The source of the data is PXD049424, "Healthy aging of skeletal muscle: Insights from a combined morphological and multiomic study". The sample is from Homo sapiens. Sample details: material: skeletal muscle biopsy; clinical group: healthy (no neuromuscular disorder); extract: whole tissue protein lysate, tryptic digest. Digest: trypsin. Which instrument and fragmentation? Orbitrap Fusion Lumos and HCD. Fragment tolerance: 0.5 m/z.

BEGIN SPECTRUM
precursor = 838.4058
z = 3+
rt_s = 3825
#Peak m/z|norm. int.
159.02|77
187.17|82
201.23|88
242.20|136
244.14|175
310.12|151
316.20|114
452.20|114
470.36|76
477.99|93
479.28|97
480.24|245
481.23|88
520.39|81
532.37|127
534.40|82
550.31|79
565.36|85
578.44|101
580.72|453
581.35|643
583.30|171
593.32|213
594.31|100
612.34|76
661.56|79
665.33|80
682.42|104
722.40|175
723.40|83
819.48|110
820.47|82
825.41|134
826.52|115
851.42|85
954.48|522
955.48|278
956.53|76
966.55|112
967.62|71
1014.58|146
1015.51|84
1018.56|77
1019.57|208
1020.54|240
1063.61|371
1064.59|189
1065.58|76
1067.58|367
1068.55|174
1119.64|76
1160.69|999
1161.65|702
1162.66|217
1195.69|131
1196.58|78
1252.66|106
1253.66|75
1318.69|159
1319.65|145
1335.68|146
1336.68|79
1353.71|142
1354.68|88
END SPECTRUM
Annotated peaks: 310.12 is y2 +YK; 583.30 is y4 +SW; 682.42 is y5 +V; 819.48 is y6 +H; 966.55 is y7 +F; 1063.61 is y8 +P; 532.37 is y8++; 1160.69 is y9 +P; 580.72 is y9++; 1318.69 is y11 +GT; 244.14 is b3 +GAD; 480.24 is b5 +VH; 593.32 is b6 +L; 722.40 is b7 +E; 825.41 is b8 +C; 954.48 is b9 +E; 477.99 is b9++; 1067.58 is b10 +L; 534.40 is b10++; 1195.69 is b11 +Q; 1252.66 is b12 +G; 1353.71 is b13 +T; 479.28 is y3-NH3; 665.33 is y5-NH3; 1335.68 is b13-H2O; 565.36 is y4-H2O or a6; 159.02 is W immonium; 481.23 is b5 isotope; 594.31 is b6 isotope; 723.40 is b7 isotope; 955.48 is b9 isotope; 967.62 is y7 isotope; 1064.59 is y8 isotope; 1068.55 is b10 isotope; 1161.65 is y9 isotope; 1196.58 is b11 isotope; 1253.66 is b12 isotope; 1319.65 is y11 isotope; 1354.68 is b13 isotope
ID: GADVHLECELQGTPPFHVSWYK - firm, 99%
Molecular formula: C115H165N29O33S; Precursor mass error: +4.4 ppm; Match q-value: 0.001; Protein's organism: Homo sapiens; Order not fixed by the main ion series: G1-D3, V4-H5, S19-W20, Y21-K22